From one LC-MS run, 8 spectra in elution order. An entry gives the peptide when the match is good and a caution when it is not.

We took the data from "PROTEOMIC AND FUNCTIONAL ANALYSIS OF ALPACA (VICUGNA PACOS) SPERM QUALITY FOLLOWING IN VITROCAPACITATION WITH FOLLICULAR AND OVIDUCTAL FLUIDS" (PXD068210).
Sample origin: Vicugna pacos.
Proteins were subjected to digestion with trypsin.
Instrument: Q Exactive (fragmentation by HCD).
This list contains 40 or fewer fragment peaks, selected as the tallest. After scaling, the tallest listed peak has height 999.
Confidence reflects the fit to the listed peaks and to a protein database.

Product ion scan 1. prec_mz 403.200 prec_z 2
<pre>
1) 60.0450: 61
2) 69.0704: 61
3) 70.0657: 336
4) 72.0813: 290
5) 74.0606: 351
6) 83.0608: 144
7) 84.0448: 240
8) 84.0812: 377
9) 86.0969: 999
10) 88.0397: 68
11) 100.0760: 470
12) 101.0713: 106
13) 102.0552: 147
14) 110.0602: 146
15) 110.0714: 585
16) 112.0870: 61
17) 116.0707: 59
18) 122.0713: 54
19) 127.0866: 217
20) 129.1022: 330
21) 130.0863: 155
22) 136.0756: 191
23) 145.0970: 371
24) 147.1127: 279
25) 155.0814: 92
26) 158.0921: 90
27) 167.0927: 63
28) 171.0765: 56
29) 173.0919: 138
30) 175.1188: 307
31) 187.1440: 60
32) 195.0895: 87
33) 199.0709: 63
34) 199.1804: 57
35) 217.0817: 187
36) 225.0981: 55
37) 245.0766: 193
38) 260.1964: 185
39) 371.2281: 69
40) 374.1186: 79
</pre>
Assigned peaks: 147.1127 [y1], 260.1964 [y2], 173.0919 [b2], 129.1022 [y1-H2O], 130.0863 [y1-NH3], 371.2281 [y3-H2O], 155.0814 [b2-H2O], 145.0970 [a2], 374.1186 [internal DEQ[Deamidated]], 74.0606 [imm(T)], 84.0448 [imm(E-H2O)], 84.0812 [imm(K-NH3)], 86.0969 [imm(L/I)], 88.0397 [imm(D)], 102.0552 [imm(E)]
Possible peptides:
  ATDEQ[Deamidated]LK (confidence 40%)

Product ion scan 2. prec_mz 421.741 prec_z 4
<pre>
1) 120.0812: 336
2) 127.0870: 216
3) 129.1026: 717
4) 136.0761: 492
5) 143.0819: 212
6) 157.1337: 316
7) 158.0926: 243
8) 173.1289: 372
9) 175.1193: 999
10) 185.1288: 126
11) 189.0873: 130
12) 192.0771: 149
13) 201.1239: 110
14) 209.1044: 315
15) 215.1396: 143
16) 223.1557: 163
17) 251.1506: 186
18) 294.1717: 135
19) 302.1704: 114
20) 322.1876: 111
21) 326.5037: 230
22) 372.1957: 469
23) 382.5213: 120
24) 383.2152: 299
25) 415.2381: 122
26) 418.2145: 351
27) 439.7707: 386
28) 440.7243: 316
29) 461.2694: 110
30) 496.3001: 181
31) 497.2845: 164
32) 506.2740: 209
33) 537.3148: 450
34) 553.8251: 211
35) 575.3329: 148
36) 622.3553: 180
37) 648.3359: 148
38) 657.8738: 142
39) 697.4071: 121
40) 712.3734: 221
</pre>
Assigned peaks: 175.1193 [y1], 537.3148 [y5], 439.7707 [y8++], 497.2845 [y9++], 553.8251 [y10++], 622.3553 [y11++], 415.2381 [y11+++], 657.8738 [y12++], 383.2152 [b11+++], 158.0926 [a2], 322.1876 [internal LAH]
Possible peptides:
  [Carbamyl]-AAALAHLDKGRPPPAR (confidence 30%)

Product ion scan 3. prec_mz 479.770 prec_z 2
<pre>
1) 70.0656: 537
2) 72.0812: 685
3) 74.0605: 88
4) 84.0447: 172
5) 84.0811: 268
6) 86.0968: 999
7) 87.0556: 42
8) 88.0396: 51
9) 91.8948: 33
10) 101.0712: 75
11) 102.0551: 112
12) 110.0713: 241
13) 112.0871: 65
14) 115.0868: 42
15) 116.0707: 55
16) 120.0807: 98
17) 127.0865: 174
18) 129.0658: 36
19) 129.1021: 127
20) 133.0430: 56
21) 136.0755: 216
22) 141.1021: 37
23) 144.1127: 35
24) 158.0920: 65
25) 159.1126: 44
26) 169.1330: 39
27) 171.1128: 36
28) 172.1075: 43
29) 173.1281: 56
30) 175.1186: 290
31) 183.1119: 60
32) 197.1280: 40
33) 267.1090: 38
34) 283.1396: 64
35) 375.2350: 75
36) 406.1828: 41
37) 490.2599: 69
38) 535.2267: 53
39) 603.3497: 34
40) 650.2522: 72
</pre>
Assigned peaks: 175.1186 [y1], 375.2350 [y3], 490.2599 [y4], 603.3497 [y5], 158.0920 [y1-NH3], 84.0447 [imm(Q-NH3)], 86.0968 [imm(L/I)], 87.0556 [imm(N)], 88.0396 [imm(D)], 101.0712 [imm(Q)], 112.0871 [imm(R-NH3)]
Possible peptides:
  LNQIDSIR (confidence 70%)

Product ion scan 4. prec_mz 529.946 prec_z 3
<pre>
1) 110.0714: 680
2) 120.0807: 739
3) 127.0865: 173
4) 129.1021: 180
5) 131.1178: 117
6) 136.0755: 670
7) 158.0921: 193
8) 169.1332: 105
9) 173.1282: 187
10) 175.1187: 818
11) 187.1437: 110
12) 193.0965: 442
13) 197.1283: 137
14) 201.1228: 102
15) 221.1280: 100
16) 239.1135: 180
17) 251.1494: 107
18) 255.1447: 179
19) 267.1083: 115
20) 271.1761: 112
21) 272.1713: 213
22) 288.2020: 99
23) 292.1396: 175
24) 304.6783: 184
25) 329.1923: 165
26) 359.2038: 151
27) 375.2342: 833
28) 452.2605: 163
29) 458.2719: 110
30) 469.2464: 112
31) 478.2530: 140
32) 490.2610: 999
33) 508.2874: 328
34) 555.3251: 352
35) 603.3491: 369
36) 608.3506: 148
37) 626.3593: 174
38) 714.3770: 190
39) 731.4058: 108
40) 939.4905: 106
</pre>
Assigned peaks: 175.1187 [y1], 288.2020 [y2], 375.2342 [y3], 490.2610 [y4], 603.3491 [y5], 731.4058 [y6], 158.0921 [y1-NH3], 271.1761 [y2-NH3], 714.3770 [y6-NH3], 193.0965 [a2], 173.1282 [internal SI-CO], 201.1228 [internal SI], 239.1135 [internal HT], 110.0714 [imm(H)], 136.0755 [imm(Y)]
Possible peptides:
  GYK[Carbamyl]HTLNQIDSIR (confidence 80%)
  [Carbamyl]-GYKHTLNQIDSIR (confidence 5%)
Localization is not certain.
Source protein: Alpha-2-HS-glycoprotein (AHSG, A0A6I9I3Q7)

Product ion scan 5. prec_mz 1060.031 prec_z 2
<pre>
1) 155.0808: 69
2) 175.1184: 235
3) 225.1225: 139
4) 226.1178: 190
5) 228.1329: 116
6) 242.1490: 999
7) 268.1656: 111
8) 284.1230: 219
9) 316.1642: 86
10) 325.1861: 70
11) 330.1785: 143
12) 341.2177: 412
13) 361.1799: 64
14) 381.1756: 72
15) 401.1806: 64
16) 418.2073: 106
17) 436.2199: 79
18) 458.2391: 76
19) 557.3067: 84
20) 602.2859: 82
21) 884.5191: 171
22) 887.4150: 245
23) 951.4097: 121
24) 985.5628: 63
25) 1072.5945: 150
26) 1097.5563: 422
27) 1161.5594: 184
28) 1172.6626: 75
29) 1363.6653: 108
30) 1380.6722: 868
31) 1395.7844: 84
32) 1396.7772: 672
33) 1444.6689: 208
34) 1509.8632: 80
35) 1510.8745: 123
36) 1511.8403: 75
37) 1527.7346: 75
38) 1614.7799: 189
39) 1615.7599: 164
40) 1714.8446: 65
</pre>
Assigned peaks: 175.1184 [y1], 951.4097 [y8], 1161.5594 [y10], 1444.6689 [y13], 242.1490 [b2], 341.2177 [b3], 887.4150 [y8-CH4SO], 1097.5563 [y10-CH4SO], 1380.6722 [y13-CH4SO], 1527.7346 [y14-CH4SO], 1614.7799 [y15-CH4SO], 225.1225 [b2-NH3], 284.1230 [internal PGE], 381.1756 [internal PGEP]
Possible peptides:
  IQVVSFPGEPLPQTSSM[Oxidation]ER picked at isotope +1 (confidence 90%)
Modified residues: oxidation on M17 | Formula: C92H148N24O31S | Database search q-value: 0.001 | Source protein: Amine oxidase (LOC140685357, A0A6J3B5F3)

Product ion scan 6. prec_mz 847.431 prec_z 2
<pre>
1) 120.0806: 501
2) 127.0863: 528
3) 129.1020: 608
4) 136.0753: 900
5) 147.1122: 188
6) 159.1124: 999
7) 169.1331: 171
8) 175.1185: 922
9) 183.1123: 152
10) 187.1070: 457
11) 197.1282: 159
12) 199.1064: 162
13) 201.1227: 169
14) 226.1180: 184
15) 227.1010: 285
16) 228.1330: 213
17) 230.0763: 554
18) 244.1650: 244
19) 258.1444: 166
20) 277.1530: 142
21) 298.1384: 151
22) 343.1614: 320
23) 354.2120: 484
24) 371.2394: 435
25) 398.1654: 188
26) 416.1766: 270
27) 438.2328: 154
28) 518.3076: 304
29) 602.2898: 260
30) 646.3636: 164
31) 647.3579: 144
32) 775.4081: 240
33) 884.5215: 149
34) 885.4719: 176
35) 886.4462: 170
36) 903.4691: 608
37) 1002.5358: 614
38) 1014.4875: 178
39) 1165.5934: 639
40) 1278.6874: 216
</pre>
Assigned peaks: 175.1185 [y1], 371.2394 [y3], 518.3076 [y4], 646.3636 [y5], 775.4081 [y6], 903.4691 [y7], 1002.5358 [y8], 1165.5934 [y9], 1278.6874 [y10], 187.1070 [b2], 416.1766 [b4], 354.2120 [y3-NH3], 886.4462 [y7-NH3], 398.1654 [b4-H2O], 159.1124 [a2], 169.1331 [internal PV-CO], 197.1282 [internal PV], 228.1330 [internal VQ], 230.0763 [internal ND], 277.1530 [internal LY], 343.1614 [internal NDL], 120.0806 [imm(F)], 136.0753 [imm(Y)]
Possible peptides:
  SVNDLYVQQ[Deamidated]QFPVR (confidence 75%)
  SVNDLYVQQQ[Deamidated]FPVR (confidence 25%)
Localization is not certain.
Source protein: Heparin cofactor 2 (SERPIND1, A0A6J0B1D2)

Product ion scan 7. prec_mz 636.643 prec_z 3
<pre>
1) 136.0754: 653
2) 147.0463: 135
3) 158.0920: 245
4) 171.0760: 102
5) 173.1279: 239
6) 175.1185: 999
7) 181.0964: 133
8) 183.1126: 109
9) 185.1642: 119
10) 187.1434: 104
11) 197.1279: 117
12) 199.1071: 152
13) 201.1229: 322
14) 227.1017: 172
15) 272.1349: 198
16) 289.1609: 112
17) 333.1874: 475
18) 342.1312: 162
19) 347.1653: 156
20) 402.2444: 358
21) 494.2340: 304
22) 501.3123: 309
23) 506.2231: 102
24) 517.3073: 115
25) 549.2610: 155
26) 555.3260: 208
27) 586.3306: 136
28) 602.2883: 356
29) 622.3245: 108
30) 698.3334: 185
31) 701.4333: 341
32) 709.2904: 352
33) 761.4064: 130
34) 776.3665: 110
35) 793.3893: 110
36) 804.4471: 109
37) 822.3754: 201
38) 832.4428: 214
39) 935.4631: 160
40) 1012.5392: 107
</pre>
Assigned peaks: 175.1185 [y1], 333.1874 [y3], 549.2610 [y5], 709.2904 [y6], 822.3754 [y7], 935.4631 [y8], 698.3334 [b6], 158.0920 [y1-NH3], 201.1229 [a2], 342.1312 [internal PEN[Deamidated]]
Possible peptides:
  DLKPEN[Deamidated]FQLLC[Carbamidomethyl]TDGTR (confidence 90%)
Modified residues: deamidation on N6 and carbamidomethylation on C11 | Formula: C81H130N22O29S | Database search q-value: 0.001 | Source protein: Serotransferrin (LOC102544452, A0ABM5CQ71)

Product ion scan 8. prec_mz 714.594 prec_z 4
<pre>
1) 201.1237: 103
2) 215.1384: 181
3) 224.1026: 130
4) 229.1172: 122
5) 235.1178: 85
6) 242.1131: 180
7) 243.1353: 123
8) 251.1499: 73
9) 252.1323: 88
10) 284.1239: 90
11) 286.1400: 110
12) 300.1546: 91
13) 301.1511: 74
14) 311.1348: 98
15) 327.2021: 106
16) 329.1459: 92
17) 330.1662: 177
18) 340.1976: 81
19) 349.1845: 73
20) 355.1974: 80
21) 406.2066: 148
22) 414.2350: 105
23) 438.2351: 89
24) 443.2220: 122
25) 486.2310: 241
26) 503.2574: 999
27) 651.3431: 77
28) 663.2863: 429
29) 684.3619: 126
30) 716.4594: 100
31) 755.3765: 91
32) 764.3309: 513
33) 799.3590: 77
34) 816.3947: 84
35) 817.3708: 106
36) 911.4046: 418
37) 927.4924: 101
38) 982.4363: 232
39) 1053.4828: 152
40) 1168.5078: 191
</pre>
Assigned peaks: 349.1845 [y3], 406.2066 [y4], 503.2574 [y5], 252.1323 [y5++], 663.2863 [y6], 764.3309 [y7], 911.4046 [y8], 982.4363 [y9], 1053.4828 [y10], 1168.5078 [y11], 243.1353 [b2], 414.2350 [b3], 486.2310 [y5-NH3], 816.3947 [b7-H2O], 817.3708 [b7-NH3], 215.1384 [a2], 201.1237 [internal LD-CO], 224.1026 [internal GSP-H2O], 229.1172 [internal LD], 242.1131 [internal GSP], 286.1400 [internal DAV], 300.1546 [internal LDA], 301.1511 [internal EK[Carbamyl]], 329.1459 [internal GSPS], 330.1662 [internal TLD], 355.1974 [internal PSGI]
Possible peptides:
  LEK[Carbamyl]EFGSPSGITLDAVDAAFTC[Carbamidomethyl]PGSSR (confidence 35%)
  [Carbamyl]-LEKEFGSPSGITLDAVDAAFTC[Carbamidomethyl]PGSSR (confidence 5%)
Localization is not certain.